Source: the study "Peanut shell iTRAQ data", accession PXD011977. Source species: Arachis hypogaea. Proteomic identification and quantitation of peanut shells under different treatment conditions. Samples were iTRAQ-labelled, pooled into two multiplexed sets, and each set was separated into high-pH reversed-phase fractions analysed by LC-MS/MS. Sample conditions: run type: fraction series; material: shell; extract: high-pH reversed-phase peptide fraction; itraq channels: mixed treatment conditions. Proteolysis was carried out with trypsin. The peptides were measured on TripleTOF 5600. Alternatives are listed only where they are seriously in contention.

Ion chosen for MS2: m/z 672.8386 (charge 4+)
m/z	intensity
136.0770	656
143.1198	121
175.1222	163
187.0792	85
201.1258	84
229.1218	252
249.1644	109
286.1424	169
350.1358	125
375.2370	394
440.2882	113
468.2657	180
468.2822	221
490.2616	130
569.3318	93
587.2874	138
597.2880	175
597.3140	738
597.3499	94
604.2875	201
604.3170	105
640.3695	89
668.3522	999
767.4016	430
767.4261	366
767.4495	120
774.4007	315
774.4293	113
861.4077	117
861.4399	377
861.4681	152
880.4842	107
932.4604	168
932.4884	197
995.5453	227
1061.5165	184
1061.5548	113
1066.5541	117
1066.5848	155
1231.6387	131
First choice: (itraq8)-YEAVIDAYLDGLEASGLNDLSR
Confidence: 0.99
Other possibilities: none found
Molecular formula: C111[13C]7H186N29[15N]O41
Calculated mass: 2687.3597 Da
Bond coverage: 14 of 21
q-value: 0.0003
From protein: Uncharacterized protein (Ahy_A04g017076, A0A445D9V9)
Position in protein: 240-261
Residues whose order the peaks leave open: I5-D6, Y8-D10, G11-L12, G16-N18, L20-S21
Marked peaks:
136.0770: Y immonium
175.1222: y1
201.1258: internal LS
286.1424: internal LDG
350.1358: internal DAY
375.2370: y3
440.2882: a1
468.2822: b1
490.2616: y4
569.3318: a2
587.2874: y5-NH3
597.3140: b2
640.3695: a3
668.3522: b3
767.4261: b4
774.4007: y7
861.4399: y8
932.4884: y9
995.5453: b6
1061.5165: y10
1066.5848: b7
1231.6387: y12